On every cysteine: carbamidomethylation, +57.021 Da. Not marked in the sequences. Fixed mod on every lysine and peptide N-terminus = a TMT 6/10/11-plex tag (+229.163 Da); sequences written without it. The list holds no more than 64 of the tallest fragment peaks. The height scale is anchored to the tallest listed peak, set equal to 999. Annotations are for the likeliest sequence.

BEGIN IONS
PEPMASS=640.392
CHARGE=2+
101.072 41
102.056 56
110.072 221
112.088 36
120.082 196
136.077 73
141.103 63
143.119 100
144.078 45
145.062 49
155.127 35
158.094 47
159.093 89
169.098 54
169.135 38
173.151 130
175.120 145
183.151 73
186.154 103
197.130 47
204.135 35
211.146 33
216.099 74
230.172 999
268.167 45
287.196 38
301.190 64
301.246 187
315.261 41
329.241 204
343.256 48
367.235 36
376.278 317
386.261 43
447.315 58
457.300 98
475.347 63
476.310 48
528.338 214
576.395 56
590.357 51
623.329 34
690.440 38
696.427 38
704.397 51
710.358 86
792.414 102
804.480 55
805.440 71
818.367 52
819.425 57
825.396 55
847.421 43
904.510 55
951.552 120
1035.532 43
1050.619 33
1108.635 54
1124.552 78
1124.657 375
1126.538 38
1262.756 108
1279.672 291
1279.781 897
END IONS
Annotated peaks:
y(1) +K: 376.278
y(2) +V: 475.347
y(3) +T: 576.395
y(4) +N: 690.440
y(5) +N: 804.480
y(6) +F: 951.552
b(1) +V: 329.241
b(2) +F: 476.310
b(3) +N: 590.357
b(4) +N: 704.397
b(5) +T: 805.440
b(6) +V: 904.510
a(1): 301.246
precursor: 1279.781
immonium F: 120.082
cleaved tag: 230.172
Possible sequences:
  VFNNTVK [0.99]
Chemical formula: C53[13C]8H100N12[15N]2O15 | Theoretical neutral mass: 1278.7702 Da | Explained intensity: 48% | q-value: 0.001 | Protein match: D-2-hydroxyacid dehydrogenase family protein (serA1, Q0K5F3) | Location: 29-35 | Protein's organism: Cupriavidus necator | Observed mass: 1278.769 Da

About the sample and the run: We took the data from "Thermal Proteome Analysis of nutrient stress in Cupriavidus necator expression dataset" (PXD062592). The sample was taken from Cupriavidus necator H16. Conditions of this sample: strain: H16; material: cells. Digestion of the proteins employed trypsin. Recorded on Q Exactive. Peaks come from MaxQuant's processed lists, in which most multiply charged fragments are given as 1+.